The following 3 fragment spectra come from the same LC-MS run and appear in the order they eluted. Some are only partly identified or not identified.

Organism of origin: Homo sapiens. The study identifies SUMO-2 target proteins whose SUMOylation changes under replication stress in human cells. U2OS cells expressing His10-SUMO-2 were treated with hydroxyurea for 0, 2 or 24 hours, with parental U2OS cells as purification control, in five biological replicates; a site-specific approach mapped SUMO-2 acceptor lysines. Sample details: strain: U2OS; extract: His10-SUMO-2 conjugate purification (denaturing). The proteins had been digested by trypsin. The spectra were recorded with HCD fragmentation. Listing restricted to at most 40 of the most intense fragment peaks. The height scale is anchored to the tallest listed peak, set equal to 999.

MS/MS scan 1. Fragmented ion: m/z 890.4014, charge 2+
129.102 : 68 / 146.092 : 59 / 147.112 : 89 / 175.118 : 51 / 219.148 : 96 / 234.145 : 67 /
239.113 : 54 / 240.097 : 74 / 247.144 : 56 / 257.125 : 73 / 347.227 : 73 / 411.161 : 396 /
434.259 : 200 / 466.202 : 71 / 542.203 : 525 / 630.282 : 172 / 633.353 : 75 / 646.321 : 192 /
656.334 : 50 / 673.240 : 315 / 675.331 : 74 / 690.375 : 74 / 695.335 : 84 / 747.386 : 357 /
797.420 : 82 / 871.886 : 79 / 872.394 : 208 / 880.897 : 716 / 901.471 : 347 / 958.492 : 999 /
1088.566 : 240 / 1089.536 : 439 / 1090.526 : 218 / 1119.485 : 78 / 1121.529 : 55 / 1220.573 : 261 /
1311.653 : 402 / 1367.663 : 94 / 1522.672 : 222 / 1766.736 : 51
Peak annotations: 147.112 = y1 +K, 234.145 = y2 +S, 347.227 = y3 +L, 434.259 = y4 +S, 633.353 = y7 +GAA, 690.375 = y8 +G, 901.471 = y11 +PGG, 958.492 = y12 +G, 1089.536 = y13 +M, 1220.573 = y14 +M, 1522.672 = y18, 257.125 = b2 +QQ, 129.102 = y1-18, 239.113 = b2-18, 240.097 = b2-17, 411.161 = b5-17, 542.203 = b6-17, 673.240 = b7-17, 880.897 = prec-18^2
Sequence: QQGGGMMMGPGGGGAASLSK selected as M+1
Estimated confidence: favoured
Next best: Q(deam)QGGGMMMGPGGGGAASLSK (outside chance)

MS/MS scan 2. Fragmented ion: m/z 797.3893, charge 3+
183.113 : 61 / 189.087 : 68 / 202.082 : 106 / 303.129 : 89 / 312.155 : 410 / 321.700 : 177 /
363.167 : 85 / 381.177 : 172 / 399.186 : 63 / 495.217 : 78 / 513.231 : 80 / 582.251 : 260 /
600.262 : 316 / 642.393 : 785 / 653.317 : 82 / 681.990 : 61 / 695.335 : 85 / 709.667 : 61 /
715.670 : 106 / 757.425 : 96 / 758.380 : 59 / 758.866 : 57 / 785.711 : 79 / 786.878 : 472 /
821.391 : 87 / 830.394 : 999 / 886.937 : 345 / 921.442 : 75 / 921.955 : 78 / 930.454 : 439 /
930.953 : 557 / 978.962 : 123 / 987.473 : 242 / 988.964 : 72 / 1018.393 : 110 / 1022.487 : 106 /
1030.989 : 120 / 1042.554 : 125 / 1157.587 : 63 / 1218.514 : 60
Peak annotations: 642.393 = y5, 321.700 = y5^2, 757.425 = y6 +D, 1042.554 = y9 +GLD, 1157.587 = y10 +D, 786.878 = y14^2, 830.394 = y15^2 +S, 886.937 = y16^2 +L, 930.454 = y17^2 +S, 987.473 = y18^2 +N, 1030.989 = y19^2 +S, 821.391 = y15-18^2, 921.442 = y17-18^2, 978.962 = y18-17^2, 1022.487 = y19-17^2, 312.155 = b3-17, 399.186 = b4-17, 513.231 = b5-17, 600.262 = b6-17, 189.087 = internal TS, 202.082 = internal SN, 303.129 = internal TSN, 930.953 = y17^2 isotope
Sequence: QVTSNSLSGTQEDGLDDPRLEK selected as M+1
Estimated confidence: probable
Next best: none in contention
Formula: C97H161N29O41
Residues whose order the peaks leave open: Q1-T3, G9-E12, G14-D16, P18-K22

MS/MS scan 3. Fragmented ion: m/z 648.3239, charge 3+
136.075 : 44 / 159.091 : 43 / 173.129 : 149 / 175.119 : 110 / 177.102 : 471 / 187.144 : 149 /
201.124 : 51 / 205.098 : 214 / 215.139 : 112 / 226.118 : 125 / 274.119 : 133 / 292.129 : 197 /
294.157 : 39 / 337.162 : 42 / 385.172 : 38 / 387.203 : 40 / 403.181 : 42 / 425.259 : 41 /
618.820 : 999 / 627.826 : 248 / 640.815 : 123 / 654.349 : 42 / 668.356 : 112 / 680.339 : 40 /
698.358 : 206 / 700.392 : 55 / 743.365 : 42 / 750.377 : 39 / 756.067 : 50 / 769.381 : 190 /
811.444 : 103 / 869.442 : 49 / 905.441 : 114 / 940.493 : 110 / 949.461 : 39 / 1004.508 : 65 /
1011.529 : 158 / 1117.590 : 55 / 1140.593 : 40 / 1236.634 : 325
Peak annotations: 175.119 = y1 +R, 425.259 = y3 +HL, 698.358 = y6 +SGE, 811.444 = y7 +I, 940.493 = y8 +E, 1011.529 = y9 +A, 1236.634 = y11 +PQ, 618.820 = y11^2, 668.356 = y12^2 +V, 769.381 = y14^2 +SD, 869.442 = y16^2 +SL, 205.098 = b2 +GF, 292.129 = b3 +S, 680.339 = y6-18, 274.119 = b3-18, 387.203 = b4-18, 177.102 = a2, 173.129 = internal SL-28, 201.124 = internal SL, 226.118 = internal PQ, 403.181 = internal SLSD
Sequence: GFSLSDVPQAEISGEHLR selected as M+1
Estimated confidence: probable
Next best: none in contention
Formula: C84H132N24O29
Residues whose order the peaks leave open: G1-F2, S5-D6, P8-Q9, S13-E15, H16-L17